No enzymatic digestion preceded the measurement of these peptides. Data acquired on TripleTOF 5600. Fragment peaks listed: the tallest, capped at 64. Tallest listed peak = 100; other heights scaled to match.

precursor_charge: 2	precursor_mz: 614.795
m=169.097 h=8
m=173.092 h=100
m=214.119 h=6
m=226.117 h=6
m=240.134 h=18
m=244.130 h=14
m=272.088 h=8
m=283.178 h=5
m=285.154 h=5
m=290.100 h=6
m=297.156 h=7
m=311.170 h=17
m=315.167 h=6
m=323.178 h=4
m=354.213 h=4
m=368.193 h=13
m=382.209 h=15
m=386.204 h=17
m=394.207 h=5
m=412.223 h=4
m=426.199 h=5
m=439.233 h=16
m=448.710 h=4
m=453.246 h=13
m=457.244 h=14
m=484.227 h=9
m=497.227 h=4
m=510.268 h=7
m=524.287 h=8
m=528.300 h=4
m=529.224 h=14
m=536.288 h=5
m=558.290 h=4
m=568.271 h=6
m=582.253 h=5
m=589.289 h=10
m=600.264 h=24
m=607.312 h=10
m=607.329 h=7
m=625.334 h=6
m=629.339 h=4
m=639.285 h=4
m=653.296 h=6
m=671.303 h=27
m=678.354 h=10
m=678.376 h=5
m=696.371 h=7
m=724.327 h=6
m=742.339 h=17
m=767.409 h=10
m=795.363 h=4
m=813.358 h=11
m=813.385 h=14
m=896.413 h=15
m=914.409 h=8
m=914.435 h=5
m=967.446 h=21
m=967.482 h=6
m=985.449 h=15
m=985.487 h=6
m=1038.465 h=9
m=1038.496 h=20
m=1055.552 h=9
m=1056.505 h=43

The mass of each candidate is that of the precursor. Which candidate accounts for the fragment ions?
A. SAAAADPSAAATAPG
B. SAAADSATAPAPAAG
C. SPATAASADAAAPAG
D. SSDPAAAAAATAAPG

SSDPAAAAAATAAPG, listed as D.

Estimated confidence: confident
Fragment ions:
internal PA: 169.097
y2: 173.092
internal AAA: 214.119
y3-H2O: 226.117
internal PAA: 240.134
y3: 244.130
b3-H2O: 272.088
internal AAAA: 285.154
b3: 290.100
y4-H2O: 297.156
internal PAAA: 311.170
y4: 315.167
internal PAAAA: 382.209
internal PAAAAA: 453.246
b6: 529.224
y7: 558.290
b7-H2O: 582.253
b7: 600.264
b8-H2O: 653.296
b8: 671.303
b9-H2O: 724.327
b9: 742.339
b10-H2O: 795.363
b10: 813.385
b11-H2O: 896.413
b11: 914.409
b12-H2O: 967.446
b12: 985.449
b13-H2O: 1038.496
b13: 1056.505